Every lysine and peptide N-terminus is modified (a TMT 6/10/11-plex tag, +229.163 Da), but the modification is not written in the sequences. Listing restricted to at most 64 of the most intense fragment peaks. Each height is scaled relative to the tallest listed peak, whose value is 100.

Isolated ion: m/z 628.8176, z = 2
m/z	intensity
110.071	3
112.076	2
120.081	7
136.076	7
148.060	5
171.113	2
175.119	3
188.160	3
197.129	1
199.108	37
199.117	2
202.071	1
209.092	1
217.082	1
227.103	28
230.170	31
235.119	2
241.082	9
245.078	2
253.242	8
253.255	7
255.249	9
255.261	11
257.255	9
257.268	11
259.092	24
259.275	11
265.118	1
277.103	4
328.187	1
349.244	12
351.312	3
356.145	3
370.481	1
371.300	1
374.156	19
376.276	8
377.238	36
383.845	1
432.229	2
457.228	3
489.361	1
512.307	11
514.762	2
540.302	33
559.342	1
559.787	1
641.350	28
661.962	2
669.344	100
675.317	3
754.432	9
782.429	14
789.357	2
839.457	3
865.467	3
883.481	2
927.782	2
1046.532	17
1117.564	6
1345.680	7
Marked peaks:
148.060 → y1 +E
277.103 → y2 +E
374.156 → y3 +P
377.238 → b1 +F
540.302 → b2 +Y
669.344 → b3 +E
782.429 → b4 +I
883.481 → b5 +T
259.092 → y2-18
356.145 → y3-18
865.467 → b5-18
349.244 → a1
512.307 → a2
641.350 → a3
754.432 → a4
171.113 → int TP-28
199.108 → int TP
209.092 → int PE-18
227.103 → int PE
120.081 → imm. F
136.076 → imm. Y
230.170 → cleaved tag
Top candidate: FYEITPEE - near certain
Mods: only the fixed ones; Calculated monoisotopic mass: 1255.6175 Da; Precursor mass error: +2.5 ppm; Intensity explained: 72%; Measured neutral mass: 1255.621 Da; Order not fixed by the main ion series: none

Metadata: In terms of species, the sample is from Lathyrus oleraceus subsp. oleraceus. Enzyme: trypsin. Instrument: Q Exactive.